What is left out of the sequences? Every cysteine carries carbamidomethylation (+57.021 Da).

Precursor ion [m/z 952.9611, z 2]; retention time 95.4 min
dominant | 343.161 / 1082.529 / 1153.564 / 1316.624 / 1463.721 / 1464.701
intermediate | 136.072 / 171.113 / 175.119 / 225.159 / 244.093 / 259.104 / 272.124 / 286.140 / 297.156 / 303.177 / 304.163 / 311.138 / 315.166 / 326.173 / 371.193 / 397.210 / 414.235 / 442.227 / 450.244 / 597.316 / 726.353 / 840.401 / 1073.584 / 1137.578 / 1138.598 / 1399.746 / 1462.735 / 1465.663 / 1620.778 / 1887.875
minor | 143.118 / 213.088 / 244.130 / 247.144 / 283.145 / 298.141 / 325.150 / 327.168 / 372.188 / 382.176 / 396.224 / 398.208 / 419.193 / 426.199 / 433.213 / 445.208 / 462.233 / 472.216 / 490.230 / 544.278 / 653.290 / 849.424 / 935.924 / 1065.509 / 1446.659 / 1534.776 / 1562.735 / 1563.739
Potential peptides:
1. VADGVFYAELNEFFQR (prob. 0.99)
Modified residues: none
Chemical formula: C89H125N21O26
Monoisotopic mass: 1903.9105 Da
Precursor mass error: -1.5 ppm
Matched intensity: 53%
Protein: 40S ribosomal protein S3 (SMACR_01921, A0A8S8ZF38)
Residues: 15-30
Species: Sordaria macrospora
Residues the ladder does not order: V1-A2, E9-L10
What each peak is: 143.12 is a2, 171.11 is b2, 175.12 is y1, 244.09 is internal NE, 247.14 is internal VF, 272.12 is internal DGV, 283.15 is internal FY-CO, 286.14 is b3, 303.18 is y2, 304.16 is internal GVF, 311.14 is internal FY, 315.17 is a4, 325.15 is b4-H2O, 343.16 is b4, 382.18 is internal FYA, 414.24 is a5, 419.19 is internal DGVF, 433.21 is y3-NH3, 442.23 is b5, 450.24 is y3, 597.32 is y4, 726.35 is y5, 840.40 is y6, 1065.51 is b10, 1082.53 is y8, 1153.56 is y9, 1316.62 is y10, 1446.66 is y11-NH3, 1562.74 is y12, 1563.74 is y12 isotope

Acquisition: Species sampled: Sordaria macrospora. Sample details: strain: R19027 (wild type); genotype: wild type; genome: PRJNA391581; material: mycelium; time: 7 days; medium: BMM liquid medium; method: trypsin digestion, pH 8. Protein digestion was performed with trypsin.